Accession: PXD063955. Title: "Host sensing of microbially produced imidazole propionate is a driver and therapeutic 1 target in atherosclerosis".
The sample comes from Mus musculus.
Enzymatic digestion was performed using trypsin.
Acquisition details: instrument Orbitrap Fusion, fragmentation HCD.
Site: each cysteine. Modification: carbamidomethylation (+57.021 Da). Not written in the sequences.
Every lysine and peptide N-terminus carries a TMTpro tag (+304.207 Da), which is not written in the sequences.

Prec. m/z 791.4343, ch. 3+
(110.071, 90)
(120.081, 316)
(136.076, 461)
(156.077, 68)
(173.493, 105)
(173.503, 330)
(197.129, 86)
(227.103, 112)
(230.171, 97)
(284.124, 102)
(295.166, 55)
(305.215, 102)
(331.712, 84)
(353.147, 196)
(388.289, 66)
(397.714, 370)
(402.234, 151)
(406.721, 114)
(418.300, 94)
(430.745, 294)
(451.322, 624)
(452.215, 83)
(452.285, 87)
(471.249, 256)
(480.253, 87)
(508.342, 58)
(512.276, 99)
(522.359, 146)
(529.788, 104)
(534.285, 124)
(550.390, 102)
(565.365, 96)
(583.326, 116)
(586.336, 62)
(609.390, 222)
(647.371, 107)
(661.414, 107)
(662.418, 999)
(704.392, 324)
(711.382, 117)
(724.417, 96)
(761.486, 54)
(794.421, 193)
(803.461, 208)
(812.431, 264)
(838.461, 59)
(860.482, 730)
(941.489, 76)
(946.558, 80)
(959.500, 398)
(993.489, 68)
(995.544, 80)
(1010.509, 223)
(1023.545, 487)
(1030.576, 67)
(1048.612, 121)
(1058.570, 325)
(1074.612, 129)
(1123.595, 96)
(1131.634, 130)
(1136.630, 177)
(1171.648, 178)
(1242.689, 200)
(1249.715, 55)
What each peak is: y1 451.32 | y2 522.36 | y3 609.39 | y4 724.42 | y5 838.46 | y7 1010.51 | y8 1123.60 | b2 534.29 | b3 647.37 | b4 704.39 | b5 803.46 | b6 860.48 | b7 1023.55 | b8 1136.63 | b9 1249.72 | y7-NH3 993.49 | a7 995.54 | imm. Y 136.08 | intact tag 305.22
Sequence: NDLGVGYLLLGDNDSAK 99%
Mods: only the fixed ones; Chemical formula: C92[13C]14H172N22[15N]4O34; Error: -2.9 ppm; Bonds covered: 14 of 16; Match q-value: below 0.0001; Source protein: Aspartyl/asparaginyl beta-hydroxylase (Asph, Q8BSY0); Protein positions: 441-457; Taxon: Mus musculus; Measured neutral mass: 2371.281 Da
Apparently also in the isolation window: FMQTFVLAPEGSVPNK (3+, m/z 791.78): y2 565.37 | b2 583.33 | y3 662.42 | b3 711.38 | y4 761.49 | b4 812.43 | b5 959.50 | b6 1058.57 | y8 1131.63 | b7 1171.65 | b8 1242.69